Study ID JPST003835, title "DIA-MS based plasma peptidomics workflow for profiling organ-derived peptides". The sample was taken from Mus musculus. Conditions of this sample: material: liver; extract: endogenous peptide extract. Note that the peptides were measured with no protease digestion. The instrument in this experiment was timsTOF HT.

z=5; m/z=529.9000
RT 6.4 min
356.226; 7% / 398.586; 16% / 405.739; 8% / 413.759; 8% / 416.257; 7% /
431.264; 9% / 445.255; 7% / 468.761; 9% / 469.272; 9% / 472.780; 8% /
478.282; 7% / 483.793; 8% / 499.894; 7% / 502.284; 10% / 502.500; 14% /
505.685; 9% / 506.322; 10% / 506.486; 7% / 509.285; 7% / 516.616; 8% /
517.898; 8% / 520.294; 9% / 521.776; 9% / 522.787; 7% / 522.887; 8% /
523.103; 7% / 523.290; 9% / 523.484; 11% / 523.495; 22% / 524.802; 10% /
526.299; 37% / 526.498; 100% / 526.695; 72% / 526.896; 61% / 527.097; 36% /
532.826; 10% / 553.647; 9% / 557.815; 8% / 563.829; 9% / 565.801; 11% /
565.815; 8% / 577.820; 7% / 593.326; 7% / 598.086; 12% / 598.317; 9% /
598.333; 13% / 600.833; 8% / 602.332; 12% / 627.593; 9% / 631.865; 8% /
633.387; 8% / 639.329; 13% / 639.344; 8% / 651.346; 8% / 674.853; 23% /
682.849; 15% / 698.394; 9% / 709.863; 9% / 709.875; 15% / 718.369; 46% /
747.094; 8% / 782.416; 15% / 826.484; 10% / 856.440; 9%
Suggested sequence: QKKDRVAQKKASFLRAQERAAES
Match confidence: high, 90%
Could also be: none
Formula: C112H193N39O35 | Monoisotopic mass: 2644.4521 Da | Explained intensity: 46% | Bond coverage: 6 of 22 | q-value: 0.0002 | Protein: Large ribosomal subunit protein uL18 (Rpl5, P47962) | Organism: Mus musculus | Stretches of unproven order: Q1-A7, Q8-K9, L14-S23
Ion assignments: 526.299 is precursor-18(5+), 526.498 is precursor-17(5+), 526.695 is precursor-17(5+) isotope, 526.896 is precursor-17(5+) 2nd isotope, 527.097 is precursor-17(5+) 3rd isotope, 532.826 is b(9)-18(2+), 565.801 is y(10)(2+), 639.329 is y(11)(2+), 682.849 is y(12)(2+), 718.369 is y(13)(2+), 782.416 is y(14)(2+), 826.484 is b(7)